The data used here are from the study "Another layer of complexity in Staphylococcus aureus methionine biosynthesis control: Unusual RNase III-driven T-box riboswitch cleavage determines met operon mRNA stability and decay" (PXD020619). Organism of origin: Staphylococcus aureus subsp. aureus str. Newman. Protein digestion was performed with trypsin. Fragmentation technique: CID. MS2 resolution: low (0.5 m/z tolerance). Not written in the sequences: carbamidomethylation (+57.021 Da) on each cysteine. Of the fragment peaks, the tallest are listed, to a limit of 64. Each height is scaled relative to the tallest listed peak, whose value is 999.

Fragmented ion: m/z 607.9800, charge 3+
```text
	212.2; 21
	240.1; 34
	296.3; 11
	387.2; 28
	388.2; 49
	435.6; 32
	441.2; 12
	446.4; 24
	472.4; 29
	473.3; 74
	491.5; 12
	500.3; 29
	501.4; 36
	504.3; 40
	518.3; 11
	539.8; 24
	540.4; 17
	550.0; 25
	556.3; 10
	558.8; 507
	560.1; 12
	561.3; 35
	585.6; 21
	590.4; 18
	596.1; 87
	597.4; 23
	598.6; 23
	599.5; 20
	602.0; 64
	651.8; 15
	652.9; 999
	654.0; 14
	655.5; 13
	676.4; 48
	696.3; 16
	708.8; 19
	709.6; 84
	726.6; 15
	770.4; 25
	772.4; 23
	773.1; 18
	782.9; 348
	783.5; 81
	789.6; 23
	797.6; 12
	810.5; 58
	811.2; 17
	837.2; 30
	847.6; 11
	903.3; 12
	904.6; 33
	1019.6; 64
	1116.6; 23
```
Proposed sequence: QEFIPAER(+10)DEALVER(+10)
Posterior probability: 99%
Alternative assignments: nothing close
Calculated monoisotopic mass: 1820.9172 Da | Explained intensity: 55% | Backbone bonds with an ion: 4 of 14 | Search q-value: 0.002 | From protein: Polyribonucleotide nucleotidyltransferase (pnp, A6QGH3) | Residues: 231-245 | Order not fixed by the main ion series: Q1-E2, P5-E7, R8-R15
Interpreted peaks: b2-H2O (240.1); b3-H2O (387.2); b3-NH3 (388.2); b4-H2O (500.3); b4-NH3 (501.4); y8++ (504.3); b9-H2O++ (539.8); y10-NH3++ (596.1); y11++ (652.9); y12++ (709.6); y13++ (782.9); b14-H2O++ (810.5)